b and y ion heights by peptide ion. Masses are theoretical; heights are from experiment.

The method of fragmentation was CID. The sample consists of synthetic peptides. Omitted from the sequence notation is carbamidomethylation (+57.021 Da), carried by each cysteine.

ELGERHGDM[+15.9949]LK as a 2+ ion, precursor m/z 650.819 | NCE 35
243.134 [0.02] (b2+)
260.197 [0.05] (y2+)
290.144 [0.01] (y5++)
300.155 [0.03] (b3+)
390.193 [0.02] (b7++)
407.232 [0.61] (y3+)
429.198 [0.06] (b4+)
436.724 [0.13] (y7++)
447.707 [0.08] (b8++)
501.245 [0.03] (y8++)
521.225 [0.32] (b9++)
522.259 [0.14] (y4+)
529.756 [0.15] (y9++)
577.767 [0.57] (b10++)
579.281 [0.10] (y5+)
585.299 [0.19] (b5+)
586.298 [1.00] (y10++)
716.340 [0.10] (y6+)
722.358 [0.10] (b6+)
779.379 [0.06] (b7+)
872.441 [0.13] (y7+)
894.406 [0.85] (b8+)
1001.483 [0.11] (y8+)
1041.442 [0.08] (b9+)
1058.505 [0.05] (y9+)
1154.526 [0.14] (b10+)
1171.589 [0.03] (y10+)

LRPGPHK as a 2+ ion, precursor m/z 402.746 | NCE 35
147.113 [0.15] (y1+)
261.163 [0.02] (b5++)
268.153 [0.04] (y5++)
270.192 [0.56] (b2+)
284.172 [0.03] (y2+)
329.693 [0.63] (b6++)
346.204 [0.10] (y6++)
367.245 [0.07] (b3+)
381.224 [0.06] (y3+)
424.267 [0.03] (b4+)
438.246 [0.01] (y4+)
521.319 [0.07] (b5+)
535.299 [0.76] (y5+)
658.378 [1.00] (b6+)
691.400 [0.03] (y6+)

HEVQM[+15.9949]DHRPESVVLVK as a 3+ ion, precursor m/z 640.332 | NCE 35
180.136 [0.01] (y3++)
183.592 [0.01] (b3++)
229.670 [0.01] (y4++)
246.181 [0.01] (y2+)
267.109 [0.02] (b2+)
279.205 [0.01] (y5++)
321.139 [0.01] (b5++)
359.265 [0.01] (y3+)
366.177 [0.01] (b3+)
387.242 [0.01] (y7++)
435.768 [0.01] (y8++)
447.182 [0.01] (b7++)
458.334 [0.01] (y4+)
494.236 [0.02] (b4+)
525.233 [0.03] (b8++)
557.402 [0.01] (y5+)
573.759 [0.23] (b9++)
582.348 [1.00] (y10++)
641.271 [0.01] (b5+)
644.434 [0.01] (y6+)
681.796 [0.01] (b11++)
713.380 [0.01] (y12++)
731.331 [0.02] (b12++)
756.298 [0.15] (b6+)
773.477 [0.01] (y7+)
777.409 [0.02] (y13++)
780.865 [0.08] (b13++)
826.943 [0.07] (y14++)
837.407 [0.11] (b14++)
870.529 [0.01] (y8+)
886.941 [0.08] (b15++)
891.464 [0.08] (y15++)
893.357 [0.01] (b7+)
1026.631 [0.02] (y9+)
1049.458 [0.01] (b8+)
1163.690 [0.01] (y10+)
1425.752 [0.01] (y12+)

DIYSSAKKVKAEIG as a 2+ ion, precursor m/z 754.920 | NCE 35
229.118 [0.02] (b2+)
318.166 [0.01] (y3+)
383.193 [0.01] (b7++)
389.203 [0.01] (y4+)
392.182 [0.03] (b3+)
447.240 [0.01] (b8++)
472.300 [0.01] (y9++)
479.214 [0.02] (b4+)
496.774 [0.01] (b9++)
515.816 [0.02] (y10++)
517.298 [0.07] (y5+)
559.332 [0.06] (y11++)
560.822 [0.06] (b10++)
566.246 [0.01] (b5+)
596.340 [0.02] (b11++)
616.366 [0.05] (y6+)
637.283 [0.02] (b6+)
640.864 [0.13] (y12++)
660.862 [0.34] (b12++)
697.406 [0.14] (y13++)
717.404 [1.00] (b13++)
744.461 [0.07] (y7+)
765.378 [0.01] (b7+)
872.556 [0.06] (y8+)
893.473 [0.06] (b8+)
943.594 [0.04] (y9+)
992.541 [0.10] (b9+)
1030.625 [0.04] (y10+)
1117.658 [0.05] (y11+)
1120.636 [0.06] (b10+)
1191.673 [0.03] (b11+)
1280.721 [0.02] (y12+)
1320.716 [0.01] (b12+)
1393.805 [0.01] (y13+)

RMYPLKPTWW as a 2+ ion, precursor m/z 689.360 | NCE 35
205.097 [0.05] (y1+)
288.149 [0.05] (b2+)
331.178 [0.01] (b5++)
359.190 [0.01] (y5++)
391.176 [0.20] (y2+)
395.226 [0.01] (b6++)
443.752 [0.04] (b7++)
451.212 [0.30] (b3+)
464.258 [0.01] (y7++)
492.224 [0.02] (y3+)
494.276 [0.02] (b8++)
545.790 [0.03] (y8++)
548.265 [0.03] (b4+)
587.315 [0.35] (b9++)
589.277 [0.50] (y4+)
611.310 [0.04] (y9++)
661.349 [0.41] (b5+)
717.372 [0.04] (y5+)
789.444 [1.00] (b6+)
830.456 [0.03] (y6+)
886.497 [0.05] (b7+)
927.509 [0.05] (y7+)
987.544 [0.07] (b8+)
1090.572 [0.02] (y8+)
1173.624 [0.06] (b9+)
1221.613 [0.01] (y9+)

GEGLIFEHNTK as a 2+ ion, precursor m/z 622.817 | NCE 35
187.071 [0.03] (b2+)
244.093 [0.10] (b3+)
248.160 [0.02] (y2+)
357.177 [0.15] (b4+)
362.203 [0.08] (y3+)
388.190 [0.01] (y6++)
442.219 [0.13] (b8++)
444.732 [0.09] (y7++)
470.261 [0.09] (b5+)
499.241 [0.18] (b9++)
499.262 [0.18] (y4+)
501.274 [0.07] (y8++)
529.785 [0.56] (y9++)
594.306 [0.08] (y10++)
628.305 [0.05] (y5+)
746.372 [0.03] (b7+)
775.373 [1.00] (y6+)
883.431 [0.11] (b8+)
888.457 [0.53] (y7+)
997.474 [0.04] (b9+)
1001.541 [0.04] (y8+)
1058.563 [0.06] (y9+)
1098.521 [0.08] (b10+)

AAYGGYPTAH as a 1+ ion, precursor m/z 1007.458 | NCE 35
328.162 [0.02] (y3+)
363.166 [0.01] (b4+)
420.188 [0.04] (b5+)
425.214 [1.00] (y4+)
583.251 [0.20] (b6+)
588.278 [0.11] (y5+)
645.299 [0.11] (y6+)
680.304 [0.03] (b7+)
702.321 [0.23] (y7+)
781.352 [0.08] (b8+)
852.389 [0.46] (b9+)
865.384 [0.37] (y8+)
936.421 [0.03] (y9+)

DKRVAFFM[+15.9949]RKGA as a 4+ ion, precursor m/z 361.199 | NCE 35
147.076 [0.03] (y2+)
167.104 [0.01] (b4+++)
190.783 [0.01] (b5+++)
193.441 [0.01] (y5+++)
200.619 [0.04] (b3++)
216.140 [0.01] (y4++)
242.464 [0.01] (y6+++)
244.129 [0.02] (b2+)
250.153 [0.02] (b4++)
275.171 [0.01] (y3+)
285.672 [0.02] (b5++)
288.829 [0.01] (b7+++)
291.486 [0.01] (y7+++)
337.841 [0.03] (b8+++)
348.188 [0.09] (y9+++)
359.206 [0.01] (b6++)
363.192 [0.01] (y6++)
389.875 [0.04] (b9+++)
400.222 [0.42] (y10+++)
400.230 [0.42] (b3+)
431.272 [0.07] (y4+)
432.573 [0.19] (b10+++)
432.740 [0.19] (b7++)
436.726 [1.00] (y7++)
442.920 [0.29] (y11+++)
472.245 [0.18] (y8++)
499.299 [0.01] (b4+)
506.258 [0.01] (b8++)
521.779 [0.08] (y9++)
570.336 [0.02] (b5+)
578.308 [0.01] (y5+)
584.308 [0.01] (b9++)
663.877 [0.01] (y11++)
717.404 [0.01] (b6+)
725.376 [0.01] (y6+)
864.473 [0.01] (b7+)
872.445 [0.01] (y7+)
943.482 [0.01] (y8+)

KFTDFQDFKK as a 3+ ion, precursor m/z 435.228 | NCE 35
138.108 [0.01] (y2++)
147.113 [0.18] (y1+)
189.113 [0.03] (b3++)
211.642 [0.07] (y3++)
246.626 [0.01] (b4++)
269.155 [0.03] (y4++)
275.208 [0.03] (y2+)
276.171 [0.11] (b2+)
320.160 [0.04] (b5++)
333.184 [0.05] (y5++)
377.218 [0.06] (b3+)
384.190 [0.04] (b6++)
406.719 [1.00] (y6++)
422.276 [0.33] (y3+)
464.232 [0.05] (y7++)
492.245 [0.26] (b4+)
514.756 [0.11] (y8++)
515.237 [0.12] (b8++)
537.303 [0.32] (y4+)
588.290 [0.80] (y9++)
639.314 [0.08] (b5+)
665.362 [0.06] (y5+)
767.372 [0.02] (b6+)
812.430 [0.02] (y6+)
882.399 [0.01] (b7+)
927.457 [0.01] (y7+)
1028.505 [0.01] (y8+)
1029.468 [0.02] (b8+)

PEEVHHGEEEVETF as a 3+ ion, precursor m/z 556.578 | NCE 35
166.086 [0.09] (y1+)
227.103 [0.01] (b2+)
267.134 [0.19] (y2+)
296.640 [0.01] (b5++)
356.145 [0.02] (b3+)
365.169 [0.03] (b6++)
393.680 [0.01] (b7++)
396.177 [0.03] (y3+)
455.214 [0.01] (b4+)
458.201 [0.02] (b8++)
522.723 [0.01] (b9++)
538.730 [0.03] (y9++)
587.244 [0.25] (b10++)
592.273 [0.04] (b5+)
607.260 [0.01] (y10++)
624.288 [0.01] (y5+)
636.778 [0.26] (b11++)
656.794 [0.01] (y11++)
701.299 [0.84] (b12++)
721.315 [0.01] (y12++)
729.331 [0.03] (b6+)
751.823 [1.00] (b13++)
785.836 [0.01] (y13++)
786.353 [0.01] (b7+)
882.373 [0.01] (y7+)
915.396 [0.01] (b8+)
939.394 [0.01] (y8+)
1044.438 [0.01] (b9+)
1076.453 [0.01] (y9+)
1173.481 [0.01] (b10+)
1272.549 [0.01] (b11+)

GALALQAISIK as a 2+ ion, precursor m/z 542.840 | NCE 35
242.150 [0.14] (b3+)
260.197 [0.07] (y2+)
266.179 [0.01] (y5++)
313.187 [0.21] (b4+)
330.208 [0.01] (y6++)
347.229 [1.00] (y3+)
386.750 [0.01] (y7++)
422.269 [0.01] (y8++)
426.271 [0.26] (b5+)
460.313 [0.25] (y4+)
478.811 [0.32] (y9++)
514.329 [0.02] (y10++)
531.350 [0.20] (y5+)
554.330 [0.09] (b6+)
625.367 [0.21] (b7+)
659.409 [0.40] (y6+)
738.451 [0.83] (b8+)
772.493 [0.43] (y7+)
825.483 [0.10] (b9+)
843.530 [0.27] (y8+)
938.567 [0.07] (b10+)
956.614 [0.02] (y9+)
1027.651 [0.01] (y10+)